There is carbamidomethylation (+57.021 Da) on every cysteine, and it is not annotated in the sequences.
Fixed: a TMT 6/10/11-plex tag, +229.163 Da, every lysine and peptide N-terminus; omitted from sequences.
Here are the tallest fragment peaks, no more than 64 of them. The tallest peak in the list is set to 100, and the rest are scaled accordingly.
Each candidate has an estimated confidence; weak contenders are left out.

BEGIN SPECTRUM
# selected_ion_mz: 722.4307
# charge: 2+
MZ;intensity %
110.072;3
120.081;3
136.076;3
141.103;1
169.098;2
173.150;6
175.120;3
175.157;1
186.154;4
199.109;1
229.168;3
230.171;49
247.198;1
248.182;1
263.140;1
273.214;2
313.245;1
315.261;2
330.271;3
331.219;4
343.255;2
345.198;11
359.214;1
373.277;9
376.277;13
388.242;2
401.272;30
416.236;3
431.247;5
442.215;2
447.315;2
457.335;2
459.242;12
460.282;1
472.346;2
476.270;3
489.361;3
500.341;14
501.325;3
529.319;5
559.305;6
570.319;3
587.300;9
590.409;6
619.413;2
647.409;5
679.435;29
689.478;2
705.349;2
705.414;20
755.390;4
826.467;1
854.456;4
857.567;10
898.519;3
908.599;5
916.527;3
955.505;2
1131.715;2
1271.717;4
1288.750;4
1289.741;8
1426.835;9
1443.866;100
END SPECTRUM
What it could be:
1. DNQPAVTIK - 99%
Modifications: only the fixed ones; Chemical formula: C58[13C]8H112N14[15N]2O19; Calculated monoisotopic mass: 1442.8499 Da; Precursor mass error: -2.1 ppm; Explained intensity: 51%; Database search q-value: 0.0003; Measured neutral mass: 1442.847 Da; Termini: one end was not made by the enzyme; Order not shown by the fragments: P4-A5
Fragment assignments: 230.171 cleaved tag, 345.198 b1, 376.277 y1, 431.247 a2, 442.215 b2-NH3, 459.242 b2, 489.361 y2, 559.305 a3, 587.300 b3, 590.409 y3, 689.478 y4, 755.390 b5, 826.467 a6, 854.456 b6, 857.567 y6, 955.505 b7, 1443.866 p

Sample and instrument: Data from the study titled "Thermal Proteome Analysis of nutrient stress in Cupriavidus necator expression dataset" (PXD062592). The sample analysed here came from Cupriavidus necator H16. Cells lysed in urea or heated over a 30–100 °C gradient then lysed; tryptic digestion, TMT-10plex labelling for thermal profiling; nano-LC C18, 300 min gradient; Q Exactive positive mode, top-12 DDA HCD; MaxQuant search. Recorded for this sample: strain: H16; material: cells. Digestion enzyme: trypsin. The spectra were recorded on Q Exactive. Charge deconvolution was applied to those fragments whose charge was readable.